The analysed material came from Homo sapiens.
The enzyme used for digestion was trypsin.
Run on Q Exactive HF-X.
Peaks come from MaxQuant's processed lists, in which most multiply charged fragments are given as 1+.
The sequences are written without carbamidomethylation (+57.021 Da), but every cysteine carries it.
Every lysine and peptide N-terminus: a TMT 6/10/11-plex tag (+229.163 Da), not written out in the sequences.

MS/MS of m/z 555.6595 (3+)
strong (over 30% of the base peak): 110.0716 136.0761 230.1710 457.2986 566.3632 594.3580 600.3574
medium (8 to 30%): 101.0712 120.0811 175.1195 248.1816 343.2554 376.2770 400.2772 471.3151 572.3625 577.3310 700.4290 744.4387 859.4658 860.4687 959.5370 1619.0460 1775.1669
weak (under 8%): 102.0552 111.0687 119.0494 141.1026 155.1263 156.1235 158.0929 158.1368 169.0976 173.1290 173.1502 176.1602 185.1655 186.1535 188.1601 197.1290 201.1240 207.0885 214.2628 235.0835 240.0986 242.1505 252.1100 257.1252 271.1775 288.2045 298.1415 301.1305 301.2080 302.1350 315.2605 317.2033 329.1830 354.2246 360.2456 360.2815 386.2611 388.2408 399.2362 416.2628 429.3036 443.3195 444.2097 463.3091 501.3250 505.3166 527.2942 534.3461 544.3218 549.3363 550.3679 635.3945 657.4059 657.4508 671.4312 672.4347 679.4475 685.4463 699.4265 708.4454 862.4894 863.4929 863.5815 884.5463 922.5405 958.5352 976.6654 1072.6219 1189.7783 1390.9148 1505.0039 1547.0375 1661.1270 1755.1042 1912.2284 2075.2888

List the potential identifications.
LNHLVDSLQQLR (99%)

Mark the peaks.
175.12 = y1, 288.20 = y2, 416.26 = y3, 544.32 = y4, 657.41 = y5, 744.44 = y6, 859.47 = y7, 958.54 = y8, 343.26 = b1, 457.30 = b2, 594.36 = b3, 354.22 = b4++, 158.09 = y1-NH3, 271.18 = y2-NH3, 399.24 = y3-NH3, 527.29 = y4-NH3, 577.33 = b3-NH3, 315.26 = a1, 429.30 = a2, 566.36 = a3, 173.13 = int. SL-CO, 201.12 = int. SL, 242.15 = int. LQ, 252.11 = int. NH, 257.13 = int. QQ, 302.14 = int. VDS, 329.18 = int. SLQ, 444.21 = int. DSLQ, 101.07 = imm. Q, 110.07 = imm. H, 230.17 = whole tag

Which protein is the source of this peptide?
Nuclear pore complex protein Nup214 (NUP214, P35658), residues 875 to 886.

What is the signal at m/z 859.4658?
m/z 859.4658 = y7; the last 7 residues (DSLQQLR), charge 1+.

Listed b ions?
b1, b2, b3 and b4.

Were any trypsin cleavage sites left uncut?
No missed sites.